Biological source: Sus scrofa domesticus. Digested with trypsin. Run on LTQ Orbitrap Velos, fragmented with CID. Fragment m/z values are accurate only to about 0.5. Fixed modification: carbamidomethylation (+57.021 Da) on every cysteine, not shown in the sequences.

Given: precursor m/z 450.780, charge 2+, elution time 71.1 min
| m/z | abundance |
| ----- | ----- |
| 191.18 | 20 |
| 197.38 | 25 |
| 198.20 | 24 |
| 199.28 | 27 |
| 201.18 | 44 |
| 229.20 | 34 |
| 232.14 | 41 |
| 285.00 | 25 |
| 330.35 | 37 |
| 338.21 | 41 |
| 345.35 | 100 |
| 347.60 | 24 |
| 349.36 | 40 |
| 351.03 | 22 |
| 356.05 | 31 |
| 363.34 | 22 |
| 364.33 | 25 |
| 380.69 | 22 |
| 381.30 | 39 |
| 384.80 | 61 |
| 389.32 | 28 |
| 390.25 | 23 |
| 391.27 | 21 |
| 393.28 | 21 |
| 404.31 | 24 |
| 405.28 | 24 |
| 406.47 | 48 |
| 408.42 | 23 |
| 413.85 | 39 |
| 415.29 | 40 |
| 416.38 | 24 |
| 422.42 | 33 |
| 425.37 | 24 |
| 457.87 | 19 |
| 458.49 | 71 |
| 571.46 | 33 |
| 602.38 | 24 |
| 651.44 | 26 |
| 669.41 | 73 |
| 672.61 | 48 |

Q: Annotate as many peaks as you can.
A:
| m/z | ion |
|---|---|
| 232.14 | y2 +GR |
| 345.35 | y3 +L |
| 458.49 | y4 +L |
| 571.46 | y5 +L |
| 672.61 | y6 +T |
| 393.28 | y7^2 +L |
| 229.20 | b2 +DL |
| 330.35 | b3 +T |
| 669.41 | b6 +LLL |
| 425.37 | b4-H2O |
| 651.44 | b6-H2O |
| 201.18 | a2 |

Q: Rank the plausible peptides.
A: DLTLLLGR
Reliability: near certain, 99%

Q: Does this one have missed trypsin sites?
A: None were missed.

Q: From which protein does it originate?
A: Tubulin-specific chaperone D (A0A481B9W3), residues 888 to 895 (not unique: other genes encoding it, 18).

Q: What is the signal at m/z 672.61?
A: The annotation at m/z 672.61 is y6, which stands for the last 6 residues (TLLLGR), charge 1+.